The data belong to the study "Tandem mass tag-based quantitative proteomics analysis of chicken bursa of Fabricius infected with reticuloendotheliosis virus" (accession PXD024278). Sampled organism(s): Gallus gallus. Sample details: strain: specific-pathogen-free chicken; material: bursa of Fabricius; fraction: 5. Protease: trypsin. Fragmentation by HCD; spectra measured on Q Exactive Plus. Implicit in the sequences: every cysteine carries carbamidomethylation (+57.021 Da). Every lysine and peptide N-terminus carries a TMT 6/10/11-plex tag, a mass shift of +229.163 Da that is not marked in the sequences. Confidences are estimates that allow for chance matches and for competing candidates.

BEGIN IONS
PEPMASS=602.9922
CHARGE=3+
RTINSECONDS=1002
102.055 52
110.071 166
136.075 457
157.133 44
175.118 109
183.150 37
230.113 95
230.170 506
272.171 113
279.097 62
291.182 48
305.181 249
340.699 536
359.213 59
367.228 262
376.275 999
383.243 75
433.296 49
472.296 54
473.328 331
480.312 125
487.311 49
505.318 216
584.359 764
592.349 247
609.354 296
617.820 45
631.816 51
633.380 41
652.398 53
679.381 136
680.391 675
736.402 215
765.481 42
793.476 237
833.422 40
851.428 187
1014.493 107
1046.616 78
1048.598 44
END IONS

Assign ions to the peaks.
376.275 y1; 505.318 y2; 592.349 y3; 679.381 y4; 736.402 y5; 851.428 y6; 1014.493 y7; 367.228 b1; 480.312 b2; 609.354 b3; 305.181 b3^2+; 680.391 b4; 340.699 b4^2+; 793.476 b5; 487.311 y2-H2O; 833.422 y6-H2O; 652.398 a4; 765.481 a5; 279.097 internal-YD; 102.055 imm(E); 110.071 imm(H); 136.075 imm(Y); 230.170 intact tag

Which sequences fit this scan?
HIEAIYDGSSEK 0.99